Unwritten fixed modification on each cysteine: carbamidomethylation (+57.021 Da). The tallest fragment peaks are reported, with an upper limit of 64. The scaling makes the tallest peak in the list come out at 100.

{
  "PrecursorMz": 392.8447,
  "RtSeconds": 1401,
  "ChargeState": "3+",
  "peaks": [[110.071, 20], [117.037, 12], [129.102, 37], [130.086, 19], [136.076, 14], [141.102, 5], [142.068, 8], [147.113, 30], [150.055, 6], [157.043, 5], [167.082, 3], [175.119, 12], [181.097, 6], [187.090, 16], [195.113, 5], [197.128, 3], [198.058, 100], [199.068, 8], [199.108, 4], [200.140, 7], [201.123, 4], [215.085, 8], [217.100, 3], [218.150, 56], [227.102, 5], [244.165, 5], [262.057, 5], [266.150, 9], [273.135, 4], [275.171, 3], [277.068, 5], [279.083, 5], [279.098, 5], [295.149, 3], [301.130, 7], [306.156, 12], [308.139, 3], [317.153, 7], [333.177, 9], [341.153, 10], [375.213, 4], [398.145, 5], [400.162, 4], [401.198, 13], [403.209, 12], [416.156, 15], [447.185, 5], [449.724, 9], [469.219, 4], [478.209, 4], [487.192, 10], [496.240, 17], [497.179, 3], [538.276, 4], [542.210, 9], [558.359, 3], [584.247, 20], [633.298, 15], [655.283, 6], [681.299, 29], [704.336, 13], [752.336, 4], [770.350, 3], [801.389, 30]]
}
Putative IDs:
* MM[+15.9949]PPAHYDAK | 0.65
* M[+15.9949]MPPAHYDAK | 0.30
Protein match: Annexin A6 (ANXA6, P08133)
Taxon: Homo sapiens
Fragment matches (best match): imm H 110.071, y1-H2O 129.102, y1-NH3 130.086, imm Y 136.076, y1 147.113, y2-H2O 200.140, y2-NH3 201.123, b2-CH4SO 215.085, y2 218.150, internal PPA 266.150, b2 279.083, internal PAH 306.156, y5 2+ 317.153, y3 333.177, y7 2+ 401.198, internal PPAH 403.209, internal HYD 416.156, y8 2+ 449.724, internal PAHY 469.219, internal AHYD 487.192, y4 496.240, internal PAHYD 584.247, y5 633.298, internal PAHYDA 655.283, internal PPAHYD 681.299, y6 704.336, y7 801.389

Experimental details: The sample was obtained from Homo sapiens. Sample details: clinical group: histologically normal; time: adult; material: B cells; extract: basic reversed-phase peptide fractionation; method: basic reversed-phase fractionation, LTQ Orbitrap Elite; fraction: 20. Spectra were acquired by HCD fragmentation.